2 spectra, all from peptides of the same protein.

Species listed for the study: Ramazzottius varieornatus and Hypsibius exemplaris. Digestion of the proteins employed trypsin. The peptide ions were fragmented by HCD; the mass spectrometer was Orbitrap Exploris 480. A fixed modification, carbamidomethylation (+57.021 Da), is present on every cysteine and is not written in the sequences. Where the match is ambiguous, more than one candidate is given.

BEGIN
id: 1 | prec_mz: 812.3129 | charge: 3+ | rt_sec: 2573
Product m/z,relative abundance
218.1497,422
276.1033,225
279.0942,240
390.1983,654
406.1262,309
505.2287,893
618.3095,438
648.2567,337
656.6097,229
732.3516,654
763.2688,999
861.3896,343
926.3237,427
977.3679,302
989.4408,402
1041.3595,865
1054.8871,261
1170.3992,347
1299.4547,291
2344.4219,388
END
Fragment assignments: y2 218.1497; int. M[Oxidation]Q 276.1033; y4 390.1983; int. EEM[Oxidation] 406.1262; y5 505.2287; y6 618.3095; y7 732.3516; b6 763.2688; y8 861.3896; b7 926.3237; y9 989.4408; b8 1041.3595; b9 1170.3992; b10 1299.4547
First choice: M[Oxidation]RNDDDYDEEM[Oxidation]QENLDGDAK (99%)

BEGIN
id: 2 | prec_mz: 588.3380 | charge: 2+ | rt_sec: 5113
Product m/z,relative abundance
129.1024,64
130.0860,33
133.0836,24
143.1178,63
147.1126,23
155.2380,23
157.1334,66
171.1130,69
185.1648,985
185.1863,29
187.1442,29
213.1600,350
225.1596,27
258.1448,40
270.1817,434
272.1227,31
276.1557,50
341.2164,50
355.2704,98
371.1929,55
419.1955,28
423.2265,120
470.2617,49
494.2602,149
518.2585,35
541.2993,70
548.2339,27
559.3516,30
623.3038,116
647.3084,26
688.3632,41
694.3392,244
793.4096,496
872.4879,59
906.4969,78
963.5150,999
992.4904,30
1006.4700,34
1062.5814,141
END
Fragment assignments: y1-18 129.1024; y1-17 130.0860; int. GI-28 143.1178; y1 147.1126; int. GI 171.1130; a2 185.1648; b2 213.1600; y2-18 258.1448; b3 270.1817; int. AEA 272.1227; y2 276.1557; int. GIVA 341.2164; int. VAEA 371.1929; int. AEAF 419.1955; y3 423.2265; y4 494.2602; y5 623.3038; y6 694.3392; y7 793.4096; y8 906.4969; y9 963.5150; y10 1062.5814
First choice: IVGIVAEAFEK (99%)

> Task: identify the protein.
Uncharacterized protein (RvY_00618-1, A0A1D1UEB5, Ramazzottius varieornatus).

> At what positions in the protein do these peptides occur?
MRNDDDYDEEMQENLDGDAK (818-837), IVGIVAEAFEK (1046-1056).

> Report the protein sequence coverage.
They cover 3% of the protein, 31 of its 1118 residues.